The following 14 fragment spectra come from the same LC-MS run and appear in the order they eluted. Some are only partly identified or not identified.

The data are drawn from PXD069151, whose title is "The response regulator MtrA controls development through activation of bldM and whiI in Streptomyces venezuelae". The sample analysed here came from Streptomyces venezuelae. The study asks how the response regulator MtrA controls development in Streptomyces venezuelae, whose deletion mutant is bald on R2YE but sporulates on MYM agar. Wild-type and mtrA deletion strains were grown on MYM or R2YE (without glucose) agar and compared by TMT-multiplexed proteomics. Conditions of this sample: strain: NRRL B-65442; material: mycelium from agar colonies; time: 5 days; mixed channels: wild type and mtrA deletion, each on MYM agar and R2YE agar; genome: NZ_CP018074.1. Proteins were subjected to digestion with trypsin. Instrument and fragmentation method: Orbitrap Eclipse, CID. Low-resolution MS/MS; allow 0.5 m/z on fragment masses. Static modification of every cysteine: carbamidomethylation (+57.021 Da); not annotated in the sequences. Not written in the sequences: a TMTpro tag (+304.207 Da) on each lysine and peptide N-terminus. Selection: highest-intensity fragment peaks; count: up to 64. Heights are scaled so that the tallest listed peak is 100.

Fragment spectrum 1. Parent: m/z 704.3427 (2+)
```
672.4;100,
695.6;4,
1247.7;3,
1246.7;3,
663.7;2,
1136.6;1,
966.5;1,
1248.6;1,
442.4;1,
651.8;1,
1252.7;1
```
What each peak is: b1 +H 442.4; b7 1136.6; precursor-18^2 695.6
Possible identities:
  HNMTM[+15.9949]SNPR - 45%
  HNM[+15.9949]TMSNPR - 40%
Too few site-determining ions to place the modification firmly.

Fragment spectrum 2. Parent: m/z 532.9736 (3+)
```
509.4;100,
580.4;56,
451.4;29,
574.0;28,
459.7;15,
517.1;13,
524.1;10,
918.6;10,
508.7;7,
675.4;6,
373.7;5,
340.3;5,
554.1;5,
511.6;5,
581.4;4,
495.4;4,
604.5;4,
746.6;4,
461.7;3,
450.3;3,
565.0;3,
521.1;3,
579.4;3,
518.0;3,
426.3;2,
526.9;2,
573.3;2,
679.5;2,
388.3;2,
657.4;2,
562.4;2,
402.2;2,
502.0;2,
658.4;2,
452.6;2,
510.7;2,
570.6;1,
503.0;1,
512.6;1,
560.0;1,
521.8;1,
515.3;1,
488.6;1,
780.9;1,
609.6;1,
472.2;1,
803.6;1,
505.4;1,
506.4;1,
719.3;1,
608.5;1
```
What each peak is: y1 +K 451.4; y2 +E 580.4; y3 +V 679.5; y3^2 340.3; y5^2 +GD 426.3; b3 +EAV 604.5; b4 +A 675.4; b5 +A 746.6; b6 +G 803.6; b7 +D 918.6; b7^2 459.7; b8^2 +V 509.4; y2-18 562.4; b4-18 657.4; b9-18^2 565.0; y1 iso1 452.6; y2 iso1 581.4
Possible identities:
  EAVAAGDVEK - 99%
Intensity explained: 67%; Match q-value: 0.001

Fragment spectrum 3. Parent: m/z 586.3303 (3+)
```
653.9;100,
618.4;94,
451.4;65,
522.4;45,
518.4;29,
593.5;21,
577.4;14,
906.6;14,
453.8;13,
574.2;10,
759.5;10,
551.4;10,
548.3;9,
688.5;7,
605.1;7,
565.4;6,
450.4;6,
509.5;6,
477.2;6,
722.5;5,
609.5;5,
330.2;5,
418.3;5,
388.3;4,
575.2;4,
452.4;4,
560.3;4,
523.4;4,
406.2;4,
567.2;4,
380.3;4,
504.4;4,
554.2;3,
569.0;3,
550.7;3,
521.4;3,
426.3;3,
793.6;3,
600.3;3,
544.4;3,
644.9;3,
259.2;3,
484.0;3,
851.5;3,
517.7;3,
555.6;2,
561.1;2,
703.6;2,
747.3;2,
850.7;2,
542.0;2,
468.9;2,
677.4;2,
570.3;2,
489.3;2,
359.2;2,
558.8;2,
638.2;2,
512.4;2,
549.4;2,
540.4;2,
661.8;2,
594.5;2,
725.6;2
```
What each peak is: y1 +K 451.4; y2 +A 522.4; y3 +A 593.5; y4 +E 722.5; y5 +E 851.5; b1 +I 418.3; b4 +AAQ 688.5; b5 +A 759.5; b6 +M[+15.9949] 906.6; b6^2 453.8; b7^2 +E 518.4; b9^2 +EA 618.4; b10^2 +A 653.9; y2-18 504.4; y1 iso1 452.4; y2 iso1 523.4; y3 iso1 594.5
Possible identities:
  IAAQAM[+15.9949]EEAAK - 99%
Intensity explained: 70%; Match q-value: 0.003

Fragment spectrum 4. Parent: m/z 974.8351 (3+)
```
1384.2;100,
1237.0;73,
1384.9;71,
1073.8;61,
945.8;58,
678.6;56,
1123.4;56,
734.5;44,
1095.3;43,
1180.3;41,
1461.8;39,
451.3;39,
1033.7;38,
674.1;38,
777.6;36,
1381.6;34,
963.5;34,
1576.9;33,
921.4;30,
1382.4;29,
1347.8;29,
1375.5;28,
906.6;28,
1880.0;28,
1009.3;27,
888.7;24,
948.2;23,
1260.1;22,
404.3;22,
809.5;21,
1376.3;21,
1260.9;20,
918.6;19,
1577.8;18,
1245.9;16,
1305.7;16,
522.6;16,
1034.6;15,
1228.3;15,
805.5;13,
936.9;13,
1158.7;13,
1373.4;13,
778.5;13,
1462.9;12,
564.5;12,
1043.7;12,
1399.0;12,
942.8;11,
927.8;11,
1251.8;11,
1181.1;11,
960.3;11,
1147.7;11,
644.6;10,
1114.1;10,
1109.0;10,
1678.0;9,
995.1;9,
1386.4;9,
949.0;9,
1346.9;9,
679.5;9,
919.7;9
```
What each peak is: y1 +K 451.3; y2 +I 564.5; y3 +N 678.6; y4 +V 777.6; y5 +E 906.6; y6 +H 1043.7; y6^2 522.6; y7 +D 1158.7; y9 +TS 1346.9; y9^2 674.1; y12^2 +GVD 809.5; y14^2 +SA 888.7; y15^2 +N 945.8; y18^2 +AID 1095.3; y21^2 +NTD 1260.1; b1 +V 404.3; b4 +NTD 734.5; b5 +A 805.5; b6 +I 918.6; b7 +D 1033.7; b8 +N 1147.7; b10 +SA 1305.7; b13 +GVD 1576.9; b14 +T 1678.0; b16 +SD 1880.0; b17^2 +H 1009.3; b18^2 +E 1073.8; b19^2 +V 1123.4; b20^2 +N 1180.3; b21^2 +I 1237.0; b19-18^2 1114.1; y10 or b12 1461.8; y3 iso1 679.5; y4 iso1 778.5; b6 iso1 919.7; b7 iso1 1034.6; b13 iso1 1577.8
Possible identities:
  VNTDAIDNSAGVDTSDHEVNIK - 99%
Intensity explained: 63%; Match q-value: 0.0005

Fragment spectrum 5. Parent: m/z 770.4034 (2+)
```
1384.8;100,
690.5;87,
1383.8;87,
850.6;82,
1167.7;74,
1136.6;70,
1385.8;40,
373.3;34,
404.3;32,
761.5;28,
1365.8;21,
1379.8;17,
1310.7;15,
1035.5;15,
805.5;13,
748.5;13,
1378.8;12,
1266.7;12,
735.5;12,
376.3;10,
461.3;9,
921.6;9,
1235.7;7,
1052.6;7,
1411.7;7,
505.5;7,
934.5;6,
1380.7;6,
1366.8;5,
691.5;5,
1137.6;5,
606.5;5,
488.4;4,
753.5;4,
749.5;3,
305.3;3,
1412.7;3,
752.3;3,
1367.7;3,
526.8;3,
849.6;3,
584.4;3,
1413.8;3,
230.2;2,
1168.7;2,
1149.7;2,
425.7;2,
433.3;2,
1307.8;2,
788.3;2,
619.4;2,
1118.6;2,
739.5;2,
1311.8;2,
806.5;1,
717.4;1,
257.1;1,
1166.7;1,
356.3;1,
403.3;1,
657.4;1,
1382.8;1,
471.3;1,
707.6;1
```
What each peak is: y3 +VVR 373.3; y4 +D 488.4; y6 +AM 690.5; y7 +D 805.5; y8 +E 934.5; y9 +T 1035.5; y10 +T 1136.6; b1 +V 404.3; b2 +T 505.5; b3 +T 606.5; b4 +E 735.5; b5 +D 850.6; b6 +A 921.6; b7 +M 1052.6; b8 +D 1167.7; b9 +V 1266.7; b10 +V 1365.8; y10-18 1118.6; b8-18 1149.7; a1 376.3; precursor-18^2 761.5; y6 iso1 691.5; y7 iso1 806.5; y10 iso1 1137.6; b8 iso1 1168.7; b10 iso1 1366.8
Possible identities:
  VTTEDAMDVVR - 99%
Intensity explained: 60%; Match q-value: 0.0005

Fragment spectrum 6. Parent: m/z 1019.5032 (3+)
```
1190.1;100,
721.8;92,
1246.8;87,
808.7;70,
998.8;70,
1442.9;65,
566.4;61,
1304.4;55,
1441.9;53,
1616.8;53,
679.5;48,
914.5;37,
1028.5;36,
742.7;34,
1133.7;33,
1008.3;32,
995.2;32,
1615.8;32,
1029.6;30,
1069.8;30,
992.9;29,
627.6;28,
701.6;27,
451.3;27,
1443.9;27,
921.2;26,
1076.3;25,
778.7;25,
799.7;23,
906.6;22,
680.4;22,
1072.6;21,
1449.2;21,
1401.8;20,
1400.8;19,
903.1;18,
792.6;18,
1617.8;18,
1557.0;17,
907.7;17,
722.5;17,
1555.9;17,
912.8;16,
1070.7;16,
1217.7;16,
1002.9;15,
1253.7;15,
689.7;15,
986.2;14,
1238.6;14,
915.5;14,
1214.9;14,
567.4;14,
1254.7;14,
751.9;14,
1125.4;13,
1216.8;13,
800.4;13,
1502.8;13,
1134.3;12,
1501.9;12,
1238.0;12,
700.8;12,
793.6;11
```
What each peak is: y1 +K 451.3; y2 +D 566.4; y3 +I 679.5; y4 +L 792.6; y5 +N 906.6; y6 +Y 1069.8; y7 +M[+15.9949] 1216.8; y9 +PQ 1441.9; y9^2 721.8; y10 +N 1555.9; y10^2 778.7; b6 914.5; b7 +N 1028.5; b9 +PQ 1253.7; b9^2 627.6; b10 +F 1400.8; b10^2 700.8; b12 +TN 1615.8; b12^2 808.7; b14^2 +PQ 921.2; b16^2 +M[+15.9949]Y 1076.3; b12-18^2 or b5 799.7; y2 iso1 567.4; y3 iso1 680.4; y4 iso1 793.6; b6 iso1 915.5; y6 iso1 1070.7; b9 iso1 1254.7; b10 iso1 1401.8; y10 iso1 1557.0
Possible identities:
  GHNEGDNPQFTNPQM[+15.9949]YNLIDK - 99%
Intensity explained: 47%; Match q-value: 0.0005

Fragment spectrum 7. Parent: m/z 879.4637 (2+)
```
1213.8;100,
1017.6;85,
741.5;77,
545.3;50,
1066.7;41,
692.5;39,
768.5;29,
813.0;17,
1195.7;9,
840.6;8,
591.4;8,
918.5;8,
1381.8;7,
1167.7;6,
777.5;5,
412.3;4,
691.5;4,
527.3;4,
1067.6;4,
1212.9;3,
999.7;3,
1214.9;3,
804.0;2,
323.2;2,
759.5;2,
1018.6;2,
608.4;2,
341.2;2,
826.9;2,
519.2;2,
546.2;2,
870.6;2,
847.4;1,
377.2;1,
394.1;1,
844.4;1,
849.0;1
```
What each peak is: y4 377.2; y6 +PA 545.3; y8 +PV 741.5; y9 +V 840.6; y11 +PE 1066.7; y12 +T 1167.7; b4 591.4; b5 +T 692.5; b7 +PE 918.5; b8 +V 1017.6; b10 +PV 1213.8; b12 +PA 1381.8; y6-18 527.3; b8-18 999.7; b10-18 1195.7; y6 iso1 546.2; b8 iso1 1018.6; y11 iso1 1067.6; b10 iso1 1214.9
Possible identities:
  GTGATPEVPVPATAAD - 90%
Intensity explained: 85%; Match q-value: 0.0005

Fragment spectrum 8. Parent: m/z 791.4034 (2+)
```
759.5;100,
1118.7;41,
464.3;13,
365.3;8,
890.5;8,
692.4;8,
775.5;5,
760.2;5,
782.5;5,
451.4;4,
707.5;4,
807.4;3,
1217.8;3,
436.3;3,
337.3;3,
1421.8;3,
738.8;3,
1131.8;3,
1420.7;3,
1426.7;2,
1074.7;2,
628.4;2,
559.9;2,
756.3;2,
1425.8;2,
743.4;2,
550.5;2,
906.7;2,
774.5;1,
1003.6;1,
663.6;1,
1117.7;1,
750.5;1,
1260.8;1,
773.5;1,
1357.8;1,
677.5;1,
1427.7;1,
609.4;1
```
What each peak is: y5 692.4; y6 +D 807.4; b6 775.5; b7 +D 890.5; b8 +L 1003.6; b9 +A 1074.7; precursor-18^2 782.5
Possible identities:
  GGAGIDDLAWM[+15.9949]R - 90%
Intensity explained: 13%; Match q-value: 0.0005

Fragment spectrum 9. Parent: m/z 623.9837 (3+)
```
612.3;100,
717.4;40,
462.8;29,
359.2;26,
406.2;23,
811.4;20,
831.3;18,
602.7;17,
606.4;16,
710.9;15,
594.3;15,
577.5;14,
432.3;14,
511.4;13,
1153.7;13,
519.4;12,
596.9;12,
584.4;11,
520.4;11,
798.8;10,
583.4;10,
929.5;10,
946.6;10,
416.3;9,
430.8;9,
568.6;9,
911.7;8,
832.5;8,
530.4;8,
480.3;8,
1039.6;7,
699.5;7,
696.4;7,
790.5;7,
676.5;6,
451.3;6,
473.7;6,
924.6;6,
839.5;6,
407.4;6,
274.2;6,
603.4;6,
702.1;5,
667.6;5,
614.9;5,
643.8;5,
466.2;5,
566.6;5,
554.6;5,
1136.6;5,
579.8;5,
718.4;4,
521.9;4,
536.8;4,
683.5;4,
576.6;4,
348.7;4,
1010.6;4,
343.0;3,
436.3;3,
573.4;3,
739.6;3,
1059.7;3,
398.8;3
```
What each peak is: y2 +VR 274.2; y4 +GT 432.3; y5 +S 519.4; y7 +PT 717.4; y7^2 359.2; y8^2 +N 416.3; y9 +D 946.6; y9^2 473.7; y10 +L 1059.7; y10^2 530.4; b1 +M 436.3; b2 +M[+15.9949] 583.4; b3 +L 696.4; b4 +D 811.4; b5 +L 924.6; b5^2 462.8; b6 +D 1039.6; b7 +N 1153.7; b7^2 577.5; b9^2 +PT 676.5; b12^2 +SGT 798.8; y6-17 603.4; y9-17 929.5; b7-17 1136.6; b7-18^2 568.6; b10-18^2 710.9; b13-18^2 839.5; y7 iso1 718.4
Possible identities:
  MM[+15.9949]LDLDNPTSGTVR - 85%
  M[+15.9949]MLDLDNPTSGTVR - 15%
Too few site-determining ions to place the modification firmly.
Intensity explained: 46%; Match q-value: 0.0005

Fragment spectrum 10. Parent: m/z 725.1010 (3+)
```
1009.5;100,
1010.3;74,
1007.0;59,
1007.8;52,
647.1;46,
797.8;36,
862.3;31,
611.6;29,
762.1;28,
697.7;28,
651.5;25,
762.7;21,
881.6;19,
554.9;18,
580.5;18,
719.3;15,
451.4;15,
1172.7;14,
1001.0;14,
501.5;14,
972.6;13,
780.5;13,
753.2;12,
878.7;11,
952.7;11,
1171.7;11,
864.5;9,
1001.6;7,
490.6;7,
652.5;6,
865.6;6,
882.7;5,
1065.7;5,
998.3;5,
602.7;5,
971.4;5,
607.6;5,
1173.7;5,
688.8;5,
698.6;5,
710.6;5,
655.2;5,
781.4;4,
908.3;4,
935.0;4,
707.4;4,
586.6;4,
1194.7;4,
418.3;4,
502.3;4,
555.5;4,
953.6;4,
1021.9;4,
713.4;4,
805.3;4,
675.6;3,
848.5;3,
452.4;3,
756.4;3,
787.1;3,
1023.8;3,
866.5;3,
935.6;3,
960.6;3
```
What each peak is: y1 +K 451.4; y2 +E 580.5; y3 +A 651.5; y4 +E 780.5; y5 +T 881.6; y6 +A 952.7; y7 +L 1065.7; y8 +E 1194.7; y10^2 +KE 878.7; b1 +L 418.3; b4^2 +KEE 554.9; b5^2 +L 611.6; b6^2 +A 647.1; b7^2 +T 697.7; b8^2 +E 762.1; b9^2 +A 797.8; b10^2 +E 862.3; y5-17 864.5; y6-17 935.6; b8-18^2 753.2; precursor-18^3 719.3; y1 iso1 452.4; y3 iso1 652.5; y4 iso1 781.4; y5-17 iso1 865.6; y5 iso1 882.7; y6 iso1 953.6
Possible identities:
  LKEELATEAEK - 99%
Intensity explained: 46%; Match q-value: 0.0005

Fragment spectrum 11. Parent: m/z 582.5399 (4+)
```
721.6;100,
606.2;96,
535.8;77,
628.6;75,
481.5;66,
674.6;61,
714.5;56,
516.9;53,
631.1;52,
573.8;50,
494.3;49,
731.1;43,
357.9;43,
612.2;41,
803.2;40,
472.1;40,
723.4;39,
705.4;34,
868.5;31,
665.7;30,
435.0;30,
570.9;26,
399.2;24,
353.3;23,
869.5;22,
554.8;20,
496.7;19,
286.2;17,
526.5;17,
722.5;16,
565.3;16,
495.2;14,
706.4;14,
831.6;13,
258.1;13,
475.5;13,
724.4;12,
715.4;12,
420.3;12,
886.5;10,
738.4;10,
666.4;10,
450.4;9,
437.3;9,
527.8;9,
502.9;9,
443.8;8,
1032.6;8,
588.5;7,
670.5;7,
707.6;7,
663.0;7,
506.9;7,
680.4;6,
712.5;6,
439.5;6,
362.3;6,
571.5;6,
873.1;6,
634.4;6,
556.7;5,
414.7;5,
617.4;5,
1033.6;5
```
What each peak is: y3 +FDR 437.3; y4 +G 494.3; y5 +A 565.3; y6 +T 666.4; y7 +G 723.4; y7^2 362.3; y8 +Y 886.5; y8^2 443.8; b1 +D 420.3; b5^2 414.7; b6^2 +A 450.4; b7^2 +L 506.9; b8^2 +Q 570.9; b9^2 +D 628.6; b10^2 +W 721.6; b11^2 +Y 803.2; b12^2 +G 831.6; y9-18^2 527.8; b10-18^2 712.5; b13-18^2 873.1; y4 iso1 495.2; y7 iso1 724.4
Possible identities:
  DSHALALQDWYGTAGFDR - 99%
Intensity explained: 30%; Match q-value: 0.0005

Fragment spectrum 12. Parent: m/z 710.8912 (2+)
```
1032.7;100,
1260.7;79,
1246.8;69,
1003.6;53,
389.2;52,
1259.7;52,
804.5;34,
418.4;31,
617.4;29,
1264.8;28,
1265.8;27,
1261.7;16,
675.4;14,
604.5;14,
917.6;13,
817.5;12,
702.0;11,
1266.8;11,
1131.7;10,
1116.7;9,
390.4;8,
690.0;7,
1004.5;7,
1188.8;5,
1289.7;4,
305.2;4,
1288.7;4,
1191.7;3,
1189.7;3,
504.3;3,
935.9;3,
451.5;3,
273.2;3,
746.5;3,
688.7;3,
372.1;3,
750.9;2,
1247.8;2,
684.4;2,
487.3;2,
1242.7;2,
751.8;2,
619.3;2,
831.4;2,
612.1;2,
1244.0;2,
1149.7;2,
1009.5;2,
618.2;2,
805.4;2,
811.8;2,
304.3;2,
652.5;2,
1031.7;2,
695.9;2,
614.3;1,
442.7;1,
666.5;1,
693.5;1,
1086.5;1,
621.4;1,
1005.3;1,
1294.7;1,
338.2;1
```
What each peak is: y3 +VDR 389.2; y4 +D 504.3; y5 +L 617.4; y6 +E 746.5; y7 +A 817.5; y8 +W 1003.6; b1 +L 418.4; b2 +W 604.5; b3 +A 675.4; b4 +E 804.5; b5 +L 917.6; b6 +D 1032.7; b7 +V 1131.7; b8 +D 1246.8; y2-17 273.2; y4-17 487.3; precursor-18^2 702.0; y5 iso1 618.2; b4 iso1 805.4; y8 iso1 1004.5; b8 iso1 1247.8
Possible identities:
  LWAELDVDR - 99%
Intensity explained: 60%; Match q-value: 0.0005

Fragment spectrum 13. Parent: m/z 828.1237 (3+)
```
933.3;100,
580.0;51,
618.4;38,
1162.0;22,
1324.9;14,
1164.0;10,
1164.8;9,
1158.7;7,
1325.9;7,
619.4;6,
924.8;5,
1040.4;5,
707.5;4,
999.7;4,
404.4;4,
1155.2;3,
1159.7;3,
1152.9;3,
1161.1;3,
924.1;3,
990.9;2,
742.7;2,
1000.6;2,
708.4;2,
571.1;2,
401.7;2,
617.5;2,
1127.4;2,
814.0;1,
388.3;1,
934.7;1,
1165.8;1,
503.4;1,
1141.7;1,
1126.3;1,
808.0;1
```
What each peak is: y3 +GRR 388.3; y11 1158.7; y11^2 580.0; y19^2 990.9; y20^2 +V 1040.4; b1 +V 404.4; b2 +V 503.4; b7 999.7; b10 +PID 1324.9; y5 or b3 618.4; b16^2 or y18^2 933.3; b7 iso1 1000.6; y11 iso1 1159.7; b10 iso1 1325.9
Possible identities:
  VVDPLGNPIDGLGEIATEGRR - 90%
Intensity explained: 74%; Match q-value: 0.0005

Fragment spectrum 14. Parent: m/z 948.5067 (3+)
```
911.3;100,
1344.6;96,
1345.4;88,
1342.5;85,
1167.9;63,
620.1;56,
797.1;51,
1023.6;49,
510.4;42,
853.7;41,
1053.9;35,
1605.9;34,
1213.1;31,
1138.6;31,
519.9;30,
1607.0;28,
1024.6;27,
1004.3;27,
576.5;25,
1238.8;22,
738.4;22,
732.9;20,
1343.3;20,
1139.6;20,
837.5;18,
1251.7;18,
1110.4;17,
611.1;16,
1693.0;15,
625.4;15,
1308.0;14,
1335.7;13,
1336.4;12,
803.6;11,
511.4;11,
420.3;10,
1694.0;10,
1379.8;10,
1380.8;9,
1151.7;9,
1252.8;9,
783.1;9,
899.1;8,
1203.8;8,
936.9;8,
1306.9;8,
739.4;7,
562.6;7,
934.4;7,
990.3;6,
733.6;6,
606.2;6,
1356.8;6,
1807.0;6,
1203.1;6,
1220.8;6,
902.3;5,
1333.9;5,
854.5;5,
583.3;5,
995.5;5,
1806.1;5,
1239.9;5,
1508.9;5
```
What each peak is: y4 510.4; y5 +D 625.4; y6 +I 738.4; y7 +V 837.5; y8 +W 1023.6; y9 +D 1138.6; y10 +I 1251.7; y11 +Q 1379.8; y12 +E 1508.9; y13 +P 1605.9; y13^2 803.6; y14 +S 1693.0; y15 +L 1806.1; y18^2 +KGE 1213.1; b1 +D 420.3; b4^2 +KGE 519.9; b5 +L 1151.7; b5^2 576.5; b6 +S 1238.8; b6^2 620.1; b8^2 +PE 732.9; b9^2 +Q 797.1; b10^2 +I 853.7; b11^2 +D 911.3; b12^2 +W 1004.3; b13^2 +V 1053.9; b14^2 +I 1110.4; b15^2 +D 1167.9; b16^2 +A 1203.1; b18^2 +YT 1335.7; b6-18 1220.8; b6-18^2 611.1; b11-18^2 902.3; y4 iso1 511.4; y6 iso1 739.4; y8 iso1 1024.6; y9 iso1 1139.6; b6 iso1 1239.9; y10 iso1 1252.8; y11 iso1 1380.8; y13 iso1 1607.0; y14 iso1 1694.0; y15 iso1 1807.0
Possible identities:
  DKGELSPEQIDWVIDAYTR - 99%
Intensity explained: 71%; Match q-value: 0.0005